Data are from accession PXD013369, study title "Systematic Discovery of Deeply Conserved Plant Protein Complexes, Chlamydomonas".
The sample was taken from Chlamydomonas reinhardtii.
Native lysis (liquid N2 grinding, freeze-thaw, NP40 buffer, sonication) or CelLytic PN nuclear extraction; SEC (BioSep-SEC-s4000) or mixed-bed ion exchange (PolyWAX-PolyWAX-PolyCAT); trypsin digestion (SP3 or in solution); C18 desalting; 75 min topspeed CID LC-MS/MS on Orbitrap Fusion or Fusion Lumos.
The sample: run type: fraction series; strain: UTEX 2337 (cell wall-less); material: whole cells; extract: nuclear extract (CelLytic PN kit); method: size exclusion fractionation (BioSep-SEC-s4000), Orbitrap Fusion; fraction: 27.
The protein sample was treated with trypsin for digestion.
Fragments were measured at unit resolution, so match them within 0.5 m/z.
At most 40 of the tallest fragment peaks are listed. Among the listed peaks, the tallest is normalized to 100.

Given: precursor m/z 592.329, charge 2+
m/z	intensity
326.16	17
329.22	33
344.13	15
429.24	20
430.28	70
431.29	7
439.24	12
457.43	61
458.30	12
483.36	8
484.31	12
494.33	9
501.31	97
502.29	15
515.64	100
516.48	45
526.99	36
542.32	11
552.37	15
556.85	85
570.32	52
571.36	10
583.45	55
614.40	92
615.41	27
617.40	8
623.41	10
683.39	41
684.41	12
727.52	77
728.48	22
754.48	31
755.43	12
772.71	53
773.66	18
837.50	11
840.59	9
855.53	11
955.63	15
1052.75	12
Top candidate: MPDILIATPGR (99%)
Elemental formula: C52H90N14O15S; Calculated mass: 1182.6431 Da; Share of listed intensity explained: 74%; Backbone bonds with an ion: 8 of 10; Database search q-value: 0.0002; Source protein: ATP-dependent RNA helicase (CHLRE_16g661900v5, A0A2K3CTK9); Location: 192-202; Neutral mass: 1182.643 Da
Identified fragments: 501.31 (y5); 614.40 (y6); 727.52 (y7); 430.28 (y4); 457.43 (b4); 583.45 (prec-H2O²⁺); 570.32 (b5); 683.39 (b6); 526.99 (y10²⁺); 329.22 (y3); 754.48 (b7); 615.41 (y6 isotope); 728.48 (y7 isotope); 429.24 (a4); 326.16 (b3-H2O); 502.29 (y5 isotope); 552.37 (b5-H2O); 344.13 (b3); 955.63 (y9); 458.30 (b4 isotope); 684.41 (b6 isotope); 439.24 (b4-H2O); 755.43 (b7 isotope); 1052.75 (y10); 484.31 (y5-NH3); 837.50 (b8-H2O); 855.53 (b8); 542.32 (a5); 571.36 (b5 isotope); 840.59 (y8); 483.36 (y5-H2O); 431.29 (y4 isotope)